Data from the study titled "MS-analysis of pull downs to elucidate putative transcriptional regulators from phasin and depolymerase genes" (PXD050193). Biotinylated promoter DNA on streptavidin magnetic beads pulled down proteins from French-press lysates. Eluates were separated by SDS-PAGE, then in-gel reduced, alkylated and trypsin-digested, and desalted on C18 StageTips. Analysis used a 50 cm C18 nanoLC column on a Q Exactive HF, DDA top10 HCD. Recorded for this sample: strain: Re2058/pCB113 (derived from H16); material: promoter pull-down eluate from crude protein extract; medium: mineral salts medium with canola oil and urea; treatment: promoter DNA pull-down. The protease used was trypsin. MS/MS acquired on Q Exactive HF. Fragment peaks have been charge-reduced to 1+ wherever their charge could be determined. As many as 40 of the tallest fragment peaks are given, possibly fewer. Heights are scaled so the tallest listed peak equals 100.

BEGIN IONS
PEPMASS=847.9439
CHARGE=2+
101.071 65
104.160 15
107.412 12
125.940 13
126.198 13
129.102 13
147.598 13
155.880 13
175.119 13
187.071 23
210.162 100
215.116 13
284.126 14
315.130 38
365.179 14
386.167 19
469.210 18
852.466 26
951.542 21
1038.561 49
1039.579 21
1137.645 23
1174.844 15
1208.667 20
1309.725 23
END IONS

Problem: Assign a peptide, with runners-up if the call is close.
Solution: DAQATAVSVADVVGHVR
Certainty: 0.99

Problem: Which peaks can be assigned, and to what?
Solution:
101.07,immonium Q
175.12,y1
187.07,b2
315.13,b3
386.17,b4
469.21,b5-H2O
852.47,y8
951.54,y9
1038.56,y10
1137.65,y11
1208.67,y12
1309.73,y13

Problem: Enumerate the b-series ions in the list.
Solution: b2, b3 and b4.

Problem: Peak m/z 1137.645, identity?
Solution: Peak at m/z 1137.645, assigned y11: the last 11 residues (VSVADVVGHVR), charge 1+.

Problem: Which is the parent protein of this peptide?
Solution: Proline--tRNA ligase (proS, Q0K6Q0), residues 552 to 568.

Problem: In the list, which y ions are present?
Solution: y1, y8, y9, y10, y11, y12 and y13.